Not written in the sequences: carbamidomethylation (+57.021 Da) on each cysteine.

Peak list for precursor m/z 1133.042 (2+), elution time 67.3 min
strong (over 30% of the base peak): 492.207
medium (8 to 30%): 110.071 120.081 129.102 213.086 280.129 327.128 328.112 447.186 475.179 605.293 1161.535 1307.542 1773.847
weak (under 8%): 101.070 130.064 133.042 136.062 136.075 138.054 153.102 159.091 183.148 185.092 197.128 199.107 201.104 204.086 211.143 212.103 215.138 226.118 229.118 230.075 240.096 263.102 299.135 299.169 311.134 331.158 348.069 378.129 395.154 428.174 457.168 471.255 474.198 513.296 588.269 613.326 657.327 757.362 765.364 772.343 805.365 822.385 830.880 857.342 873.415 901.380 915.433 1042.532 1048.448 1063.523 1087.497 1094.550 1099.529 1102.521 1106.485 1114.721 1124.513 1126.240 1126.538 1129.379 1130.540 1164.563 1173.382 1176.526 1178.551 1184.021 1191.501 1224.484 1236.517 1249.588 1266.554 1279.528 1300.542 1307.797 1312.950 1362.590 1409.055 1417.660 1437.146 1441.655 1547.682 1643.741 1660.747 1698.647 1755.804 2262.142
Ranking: {"IDQGKDDEFLSNGQLLPDNF": "secure"}
Calculated monoisotopic mass: 2264.0597 Da | Share of listed intensity explained: 57% | Backbone bonds with an ion: 12 of 19 | From protein: S-formylglutathione hydrolase (Esd, Q9R0P3) | Position in protein: 220-239 | Order taken from the database: I1-D2, Q3-D6, S11-N12, G13-Q14, N19-F20
Interpreted peaks: imm Q (101.07), imm F (120.08), internal LP-CO (183.15), internal PD-CO (185.09), internal LP (211.14), internal PD (213.09), b2+ (229.12), internal DN (230.08), y2-NH3+ (263.10), y2+ (280.13), internal GQL (299.17), internal PDN (327.13), y3-NH3+ (378.13), y3+ (395.15), y4-H2O+ (474.20), y4-NH3+ (475.18), y4+ (492.21), y5-NH3+ (588.27), y5+ (605.29), b6+ (657.33), b7+ (772.34), b15-NH3++ (822.39), b15++ (830.88), b8+ (901.38), b9+ (1048.45), y10-NH3+ (1087.50), precursor-NH3++ (1124.51), b10+ (1161.54), b12+ (1362.59), b14+ (1547.68), b15-NH3+ (1643.74), b15+ (1660.75), b16+ (1773.85)

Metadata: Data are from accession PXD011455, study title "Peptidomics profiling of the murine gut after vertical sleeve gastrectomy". Source organism: Mus musculus. Sample details: extract: 80% acetonitrile supernatant, HLB solid phase extraction, reduced and alkylated peptides. Enzyme: none (no digestion step). MS used: Q Exactive.